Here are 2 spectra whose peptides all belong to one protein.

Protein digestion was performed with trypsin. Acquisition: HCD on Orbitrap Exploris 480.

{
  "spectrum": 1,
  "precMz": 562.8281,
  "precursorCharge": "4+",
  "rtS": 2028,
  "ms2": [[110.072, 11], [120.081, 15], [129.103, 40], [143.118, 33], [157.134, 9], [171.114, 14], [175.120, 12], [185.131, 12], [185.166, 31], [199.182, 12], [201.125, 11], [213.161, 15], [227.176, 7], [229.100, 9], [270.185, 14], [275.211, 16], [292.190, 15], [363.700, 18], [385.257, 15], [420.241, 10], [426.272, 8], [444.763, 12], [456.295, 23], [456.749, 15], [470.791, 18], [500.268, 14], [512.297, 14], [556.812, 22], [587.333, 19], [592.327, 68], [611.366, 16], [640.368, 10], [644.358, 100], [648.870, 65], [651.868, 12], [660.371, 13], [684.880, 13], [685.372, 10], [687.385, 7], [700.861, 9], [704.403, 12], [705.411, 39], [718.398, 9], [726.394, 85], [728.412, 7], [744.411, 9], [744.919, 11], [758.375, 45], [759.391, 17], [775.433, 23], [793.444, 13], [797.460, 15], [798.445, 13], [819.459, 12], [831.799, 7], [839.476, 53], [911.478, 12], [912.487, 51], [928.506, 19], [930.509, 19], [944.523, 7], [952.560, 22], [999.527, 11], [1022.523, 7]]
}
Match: LRGQGVDILIALSHAGLSGDKK
Estimated confidence: 0.99
Ions assigned:
110.072: immonium H
129.103: y1-H2O
143.118: GL-CO internal
157.134: IA-CO internal
171.114: GL internal
185.131: IA internal
199.182: IL-CO internal
201.125: LS internal
227.176: IL internal
275.211: y2
363.700: b7^2
420.241: b8^2
456.749: y9^2
500.268: y10^2
512.297: b5
556.812: y11^2
592.327: y12^2
611.366: b6
648.870: y13^2
660.371: y20^3
704.403: y7
705.411: y14^2
726.394: b7
775.433: y8
819.459: y16^2
839.476: b8
912.487: y9
952.560: b9
999.527: y10
Apparently also in the isolation window: GKDIVFVGGGIGMAPLR/3 at m/z 562.99, with y1 175.120, y3 385.257, y4 456.295, y5 587.333, y6 644.358, y10 928.506, b10 930.509

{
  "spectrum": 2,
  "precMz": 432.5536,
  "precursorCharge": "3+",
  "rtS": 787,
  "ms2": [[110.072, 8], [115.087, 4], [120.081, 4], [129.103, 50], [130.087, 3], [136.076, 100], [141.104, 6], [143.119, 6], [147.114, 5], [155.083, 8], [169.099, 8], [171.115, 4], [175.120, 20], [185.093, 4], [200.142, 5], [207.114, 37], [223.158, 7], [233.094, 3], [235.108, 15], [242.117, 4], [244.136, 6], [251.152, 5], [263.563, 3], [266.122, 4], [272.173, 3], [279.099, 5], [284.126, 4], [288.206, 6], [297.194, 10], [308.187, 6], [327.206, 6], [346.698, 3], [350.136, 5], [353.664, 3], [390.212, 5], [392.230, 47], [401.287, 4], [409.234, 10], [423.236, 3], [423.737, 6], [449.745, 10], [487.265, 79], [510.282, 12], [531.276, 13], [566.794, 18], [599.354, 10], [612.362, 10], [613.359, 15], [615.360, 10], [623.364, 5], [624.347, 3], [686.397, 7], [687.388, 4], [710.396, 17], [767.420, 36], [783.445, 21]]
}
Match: YAYDPAKPAGSR
Estimated confidence: 0.99
Ions assigned:
136.076: immonium Y
141.104: PA-CO internal
169.099: PA internal
175.120: y1
200.142: AK internal
207.114: a2
235.108: b2
244.136: y5^2
279.099: YD internal
284.126: DPA internal
297.194: PAK internal
308.187: y6^2
350.136: AYD internal
390.212: y4
392.230: y8^2
449.745: y9^2
487.265: y5
531.276: y10^2
566.794: y11^2
615.360: y6
686.397: y7
783.445: y8

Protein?
Multifunctional 2',3'-cyclic-nucleotide 2'-phosphodiesterase/5'-nucleotidase/3'-nucleotidase (C3Y92_01290, A0A4P6HHW5, Solidesulfovibrio carbinolicus).

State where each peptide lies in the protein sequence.
LRGQGVDILIALSHAGLSGDKK (208-229), YAYDPAKPAGSR (444-455).

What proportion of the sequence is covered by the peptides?
A total of 34 of 535 residues (6%).